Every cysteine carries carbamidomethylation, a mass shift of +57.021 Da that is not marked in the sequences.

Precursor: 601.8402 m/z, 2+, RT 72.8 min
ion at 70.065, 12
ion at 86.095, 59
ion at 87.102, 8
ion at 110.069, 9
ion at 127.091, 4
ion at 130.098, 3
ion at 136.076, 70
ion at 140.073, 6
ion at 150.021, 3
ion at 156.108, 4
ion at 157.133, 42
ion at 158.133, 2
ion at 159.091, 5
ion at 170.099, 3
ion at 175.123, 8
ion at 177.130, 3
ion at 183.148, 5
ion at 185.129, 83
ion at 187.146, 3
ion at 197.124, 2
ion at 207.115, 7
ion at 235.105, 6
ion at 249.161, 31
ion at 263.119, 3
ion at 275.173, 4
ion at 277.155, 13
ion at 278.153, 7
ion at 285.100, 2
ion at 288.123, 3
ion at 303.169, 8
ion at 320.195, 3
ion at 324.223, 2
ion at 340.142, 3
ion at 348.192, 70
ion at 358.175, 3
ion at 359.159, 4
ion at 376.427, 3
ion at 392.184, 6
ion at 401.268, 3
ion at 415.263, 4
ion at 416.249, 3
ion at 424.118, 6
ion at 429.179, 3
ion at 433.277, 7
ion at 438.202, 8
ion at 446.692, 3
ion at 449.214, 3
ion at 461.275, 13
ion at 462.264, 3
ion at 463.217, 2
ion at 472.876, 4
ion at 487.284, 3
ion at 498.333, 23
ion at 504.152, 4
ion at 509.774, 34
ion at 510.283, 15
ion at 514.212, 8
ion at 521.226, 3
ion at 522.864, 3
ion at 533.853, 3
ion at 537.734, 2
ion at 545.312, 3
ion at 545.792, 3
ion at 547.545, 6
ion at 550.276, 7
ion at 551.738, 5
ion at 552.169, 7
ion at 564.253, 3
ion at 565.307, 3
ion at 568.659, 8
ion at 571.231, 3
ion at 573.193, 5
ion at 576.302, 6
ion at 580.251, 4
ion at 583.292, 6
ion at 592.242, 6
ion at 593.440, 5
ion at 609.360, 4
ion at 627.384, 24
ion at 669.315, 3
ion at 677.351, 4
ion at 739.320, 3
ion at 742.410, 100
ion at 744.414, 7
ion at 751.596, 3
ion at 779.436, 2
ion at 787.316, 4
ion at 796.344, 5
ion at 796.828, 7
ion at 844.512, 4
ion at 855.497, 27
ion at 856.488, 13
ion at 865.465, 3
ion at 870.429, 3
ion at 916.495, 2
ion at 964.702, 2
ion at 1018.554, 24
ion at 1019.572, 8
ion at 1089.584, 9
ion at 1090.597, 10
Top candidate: LAYIDEPLLR 99%
Elemental formula: C56H91N13O16; Calculated monoisotopic mass: 1201.6707 Da; Error: -4.0 ppm; Share of listed intensity explained: 65%; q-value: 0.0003; From protein: Glycosyl transferase (wcaA, I3RAL0); Position in protein: 205-214; Taxon: Haloferax mediterranei; Observed mass: 1201.666 Da
Peaks accounted for:
- 498.333: y4
- 627.384: y5
- 742.410: y6
- 855.497: y7
- 1018.554: y8
- 509.774: y8++
- 1089.584: y9
- 185.129: b2
- 348.192: b3
- 461.275: b4
- 576.302: b5
- 609.360: y5-H2O
- 157.133: a2
- 320.195: a3
- 433.277: a4
- 235.105: AY internal
- 249.161: YI-CO internal
- 277.155: YI internal
- 392.184: YID internal
- 463.217: AYID internal
- 521.226: YIDE internal
- 70.065: imm P
- 86.095: imm L/I
- 136.076: imm Y

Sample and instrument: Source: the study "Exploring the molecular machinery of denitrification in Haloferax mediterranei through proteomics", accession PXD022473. Sample organism: Haloferax mediterranei ATCC 33500. Membrane pellet solubilised with Triton X-100, enriched by DEAE-Sepharose then Q-Sepharose; TCA precipitation, reduction, alkylation, trypsin in-solution digestion, C18 desalting; Agilent 1290 LC with AdvanceBio peptide mapping column, 6550 QTOF, positive ESI, Auto MS/MS top 20. Conditions of this sample: strain: R-4 (ATCC 33500); material: membrane fraction (detergent micelles); genotype: wild type; treatment: anaerobic with 50 mM nitrate (denitrifying); time: 6 days anaerobic incubation; medium: 20% salt water with 0.5% yeast extract; extract: Triton X-100 solubilised membrane proteins; method: reversed-phase peptide LC, positive ESI QTOF, Auto MS/MS. Digestion protease: trypsin. Fragmentation = CID.